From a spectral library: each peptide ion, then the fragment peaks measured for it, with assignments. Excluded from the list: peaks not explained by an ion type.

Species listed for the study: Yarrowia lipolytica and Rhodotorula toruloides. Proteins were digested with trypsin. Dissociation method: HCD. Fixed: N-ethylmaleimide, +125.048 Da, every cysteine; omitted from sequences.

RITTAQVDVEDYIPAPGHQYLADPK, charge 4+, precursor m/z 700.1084
129.102 : 11 "y1-H2O"; 136.075 : 38 "immonium Y"; 141.102 : 6 "int. PA-CO"; 147.112 : 9 "y1"; 169.096 : 7 "int. PA"; 187.107 : 10 "int. VD-CO"; 187.143 : 12 "int. IT-CO"; 201.122 : 4 "int. VE-CO";
215.102 : 15 "int. VD"; 215.138 : 4 "int. IT"; 226.155 : 10 "y2-H2O"; 229.119 : 4 "int. VE"; 244.165 : 100 "y2"; 245.076 : 10 "int. ED"; 249.160 : 8 "int. YI-CO"; 251.101 : 6 "int. DY-CO";
277.154 : 5 "int. YI"; 279.097 : 10 "int. DY"; 336.196 : 9 "b6^2"; 343.162 : 5 "int. QVD"; 344.145 : 8 "int. DVE"; 385.728 : 6 "b7^2"; 408.139 : 14 "int. EDY"; 443.242 : 12 "b8^2";
459.172 : 8 "int. DVED"; 472.287 : 10 "b4"; 492.776 : 5 "b9^2"; 493.280 : 6 "b9^2+i"; 507.207 : 4 "int. VEDY"; 543.325 : 27 "b5"; 563.288 : 44 "y10^2"; 598.809 : 6 "y11^2";
614.812 : 6 "b11^2"; 647.332 : 66 "y12^2"; 647.835 : 71 "y12^2+i"; 671.383 : 56 "b6"; 703.875 : 8 "y13^2"; 742.458 : 9 "a7"; 770.449 : 20 "b7"; 842.918 : 8 "y15^2";
843.415 : 10 "y23^3"; 885.477 : 74 "b8"; 907.443 : 9 "y16^2"; 907.943 : 16 "y16^2+i"; 984.544 : 12 "b9"; 1125.561 : 17 "y10"; 1228.614 : 25 "b11"; 1293.655 : 37 "y12";
1391.680 : 11 "b12"; 1392.677 : 15 "b12+i"
Estimated probability: 99%

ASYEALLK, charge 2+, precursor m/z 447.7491
129.101 : 11 "y1-H2O"; 130.085 : 5 "y1-NH3"; 131.080 : 38 "a2"; 136.074 : 55 "immonium Y"; 141.065 : 2 "b2-H2O"; 147.111 : 18 "y1"; 157.132 : 7 "int. AL-CO"; 159.075 : 30 "b2";
185.127 : 3 "int. AL"; 201.086 : 2 "int. EA"; 223.106 : 21 "int. SY-CO"; 233.090 : 1 "int. SY-H2O"; 242.185 : 3 "y2-H2O"; 251.101 : 7 "int. SY"; 260.195 : 19 "y2"; 265.117 : 10 "int. YE-CO";
293.112 : 12 "int. YE"; 298.210 : 3 "int. ALL"; 304.127 : 6 "b3-H2O"; 314.169 : 9 "int. EAL"; 364.148 : 18 "int. YEA"; 368.715 : 19 "y6^2"; 373.280 : 9 "y3"; 380.145 : 3 "int. SYE";
427.253 : 3 "int. EALL"; 433.171 : 5 "b4-H2O"; 438.742 : 4 "precursor-H2O^2"; 444.317 : 37 "y4"; 451.180 : 7 "b4"; 477.233 : 9 "int. YEAL"; 555.349 : 7 "y5-H2O"; 573.359 : 53 "y5";
617.292 : 2 "b6-H2O"; 718.415 : 2 "y6-H2O"; 736.422 : 100 "y6"; 805.444 : 8 "y7-H2O"; 823.454 : 58 "y7"
Estimated probability: 99%

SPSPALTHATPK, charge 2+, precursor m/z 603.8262
129.101 : 4 "y1-H2O"; 157.096 : 34 "a2"; 185.091 : 44 "b2"; 226.153 : 5 "y2-H2O"; 244.164 : 36 "y2"; 254.113 : 7 "b3-H2O"; 272.122 : 20 "b3"; 345.212 : 7 "y3";
459.265 : 10 "y9-H2O^2"; 468.268 : 80 "y9^2"; 502.779 : 28 "y10-H2O^2"; 511.785 : 49 "y10^2"; 553.310 : 8 "y5"; 560.310 : 19 "y11^2"; 591.323 : 7 "int. PALTHA"; 594.819 : 28 "precursor-H2O^2";
767.440 : 14 "y7"; 838.477 : 13 "y8"; 917.508 : 7 "y9-H2O"; 935.528 : 100 "y9"; 963.483 : 16 "b10"; 1022.562 : 51 "y10"
Estimated probability: 99%

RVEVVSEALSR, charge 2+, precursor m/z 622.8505
157.108 : 9 "y1-H2O"; 158.092 : 6 "y1-NH3"; 175.117 : 16 "y1"; 245.123 : 7 "y2-NH3"; 358.208 : 4 "y3-NH3"; 385.218 : 9 "b3"; 446.272 : 20 "y4"; 583.357 : 9 "b5";
613.846 : 28 "precursor-H2O^2"; 614.337 : 100 "precursor-NH3^2"; 761.416 : 6 "y7"; 771.430 : 6 "a7"; 799.431 : 22 "b7"; 860.488 : 15 "y8"; 870.470 : 13 "b8"; 983.540 : 13 "b9";
989.530 : 8 "y9"; 1070.578 : 14 "b10"; 1088.592 : 19 "y10"
Estimated probability: 99%

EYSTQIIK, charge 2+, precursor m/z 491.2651
129.102 : 8 "y1-H2O"; 130.086 : 18 "y1-NH3"; 136.075 : 21 "immonium Y"; 147.112 : 48 "y1"; 161.092 : 4 "int. ST-CO"; 171.076 : 4 "int. ST-H2O"; 189.087 : 4 "int. ST"; 199.180 : 2 "int. II-CO";
214.154 : 2 "int. QI-CO"; 227.175 : 2 "int. II"; 230.113 : 6 "int. TQ"; 242.150 : 2 "int. QI"; 242.186 : 2 "y2-H2O"; 260.197 : 27 "y2"; 265.118 : 43 "a2"; 275.103 : 15 "b2-H2O";
293.113 : 5 "b2"; 299.135 : 4 "int. STQ-H2O"; 301.696 : 2 "y5^2"; 317.145 : 8 "int. STQ"; 336.208 : 9 "y6-H2O^2"; 336.702 : 1 "y6-NH3^2"; 343.197 : 3 "int. TQI"; 345.213 : 7 "y6^2";
355.233 : 1 "int. QII"; 362.134 : 10 "b3-H2O"; 373.281 : 19 "y3"; 426.743 : 2 "y7^2"; 430.229 : 13 "int. STQI"; 456.285 : 1 "int. TQII"; 463.182 : 4 "b4-H2O"; 480.208 : 2 "int. YSTQ";
483.327 : 4 "y4-H2O"; 484.313 : 10 "y4-NH3"; 501.339 : 24 "y4"; 591.241 : 14 "b5-H2O"; 602.387 : 33 "y5"; 671.408 : 5 "y6-H2O"; 672.391 : 3 "y6-NH3"; 689.418 : 100 "y6";
704.324 : 12 "b6-H2O"; 852.478 : 6 "y7"
Estimated probability: 99%

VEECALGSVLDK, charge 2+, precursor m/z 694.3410
129.101 : 15 "y1-H2O"; 147.112 : 18 "y1"; 201.122 : 42 "a2"; 229.117 : 51 "b2"; 262.139 : 14 "y2"; 618.345 : 62 "y6"; 685.333 : 18 "precursor-H2O^2"; 731.434 : 27 "y7";
802.456 : 31 "y8"; 1030.515 : 50 "y9"; 1159.561 : 100 "y10"; 1288.609 : 27 "y11"
Estimated probability: 99%